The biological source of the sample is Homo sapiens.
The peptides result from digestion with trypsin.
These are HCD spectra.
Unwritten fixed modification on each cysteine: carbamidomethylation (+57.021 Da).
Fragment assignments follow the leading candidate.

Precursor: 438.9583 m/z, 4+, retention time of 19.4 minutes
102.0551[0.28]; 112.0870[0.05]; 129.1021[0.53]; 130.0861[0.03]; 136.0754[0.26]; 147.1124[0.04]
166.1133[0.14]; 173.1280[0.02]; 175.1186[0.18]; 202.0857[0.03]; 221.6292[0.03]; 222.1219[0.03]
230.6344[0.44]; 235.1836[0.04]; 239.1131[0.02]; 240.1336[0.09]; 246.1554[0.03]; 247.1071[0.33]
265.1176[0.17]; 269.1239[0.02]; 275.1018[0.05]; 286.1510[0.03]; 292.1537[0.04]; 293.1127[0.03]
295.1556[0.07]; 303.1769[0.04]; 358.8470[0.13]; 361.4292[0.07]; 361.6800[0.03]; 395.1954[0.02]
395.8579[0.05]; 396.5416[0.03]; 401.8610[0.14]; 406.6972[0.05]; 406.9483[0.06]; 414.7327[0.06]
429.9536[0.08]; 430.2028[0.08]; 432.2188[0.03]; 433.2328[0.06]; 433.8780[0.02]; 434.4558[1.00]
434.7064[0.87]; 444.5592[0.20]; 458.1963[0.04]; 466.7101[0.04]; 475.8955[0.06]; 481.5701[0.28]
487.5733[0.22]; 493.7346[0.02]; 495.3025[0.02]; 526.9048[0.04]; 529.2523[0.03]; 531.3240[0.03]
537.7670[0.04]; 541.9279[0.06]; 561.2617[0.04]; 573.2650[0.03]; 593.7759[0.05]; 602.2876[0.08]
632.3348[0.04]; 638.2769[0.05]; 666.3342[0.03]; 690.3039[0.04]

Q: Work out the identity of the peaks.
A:
m/z 175.1186: y1 +R
m/z 166.1133: y2²⁺ +R
m/z 230.6344: y3²⁺ +E
m/z 295.1556: y4²⁺ +E
m/z 292.1537: y6³⁺ +RE
m/z 537.7670: y8²⁺ +AE
m/z 358.8470: y8³⁺
m/z 602.2876: y9²⁺ +E
m/z 401.8610: y9³⁺
m/z 666.3342: y10²⁺ +K
m/z 444.5592: y10³⁺
m/z 487.5733: y11³⁺ +E
m/z 541.9279: y12³⁺ +Y
m/z 406.6972: y12⁴⁺
m/z 293.1127: b2 +EY
m/z 526.9048: b12³⁺
m/z 221.6292: y3-H2O²⁺
m/z 222.1219: y3-NH3²⁺
m/z 286.1510: y4-H2O²⁺
m/z 493.7346: y7-NH3²⁺
m/z 529.2523: y8-NH3²⁺
m/z 593.7759: y9-NH3²⁺
m/z 275.1018: b2-H2O
m/z 638.2769: b10-H2O²⁺
m/z 102.0551: a1
m/z 265.1176: a2
m/z 434.4558: precursor-H2O⁴⁺
m/z 434.7064: precursor-NH3⁴⁺
m/z 112.0870: imm. R-NH3
m/z 136.0754: imm. Y
m/z 406.9483: y12⁴⁺ M+1

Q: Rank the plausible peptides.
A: EYEKEAEREEERR
Conf.: 0.99